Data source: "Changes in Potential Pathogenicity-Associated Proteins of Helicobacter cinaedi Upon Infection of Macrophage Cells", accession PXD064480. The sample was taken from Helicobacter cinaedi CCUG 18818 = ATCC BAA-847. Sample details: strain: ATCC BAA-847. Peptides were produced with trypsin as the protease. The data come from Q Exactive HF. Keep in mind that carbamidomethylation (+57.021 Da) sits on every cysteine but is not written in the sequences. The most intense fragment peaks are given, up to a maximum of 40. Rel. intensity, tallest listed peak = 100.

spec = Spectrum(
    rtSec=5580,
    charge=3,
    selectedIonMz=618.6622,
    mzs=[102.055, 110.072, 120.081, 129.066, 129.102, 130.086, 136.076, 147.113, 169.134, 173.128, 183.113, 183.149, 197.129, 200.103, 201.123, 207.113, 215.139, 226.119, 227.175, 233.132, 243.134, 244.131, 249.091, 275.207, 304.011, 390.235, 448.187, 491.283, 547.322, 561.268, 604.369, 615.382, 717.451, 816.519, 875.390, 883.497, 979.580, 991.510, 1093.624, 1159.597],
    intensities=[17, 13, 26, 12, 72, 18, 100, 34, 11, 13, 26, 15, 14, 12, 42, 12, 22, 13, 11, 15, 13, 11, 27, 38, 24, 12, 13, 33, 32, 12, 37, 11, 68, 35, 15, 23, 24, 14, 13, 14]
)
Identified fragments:
imm(E) 102.06
y1-H2O 129.10
y1-NH3 130.09
imm(Y) 136.08
y1 147.11
internal LT-H2O 197.13
internal AQ 200.10
internal LT 215.14
internal LL 227.18
internal LE 243.13
internal DK 244.13
b2 249.09
y2 275.21
y3 390.24
b4 448.19
y4 491.28
b5 561.27
y5 604.37
y6 717.45
y7 816.52
b8 875.39
y8 979.58
Putative peptide: M(+15.99)TAQLENAYVLLTDKK
How sure: very strong
PTMs: oxidation on M1; Chemical formula: C81H136N20O27S; Calculated mass: 1852.9605 Da; Cleavages seen: 11 of 15; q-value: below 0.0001; Protein: Chaperonin GroEL (groEL, A0AAI8QI73); Protein positions: 210-225; Organism: Helicobacter cinaedi; Stretches of unproven order: M1-T2, A3-Q4, E6-A8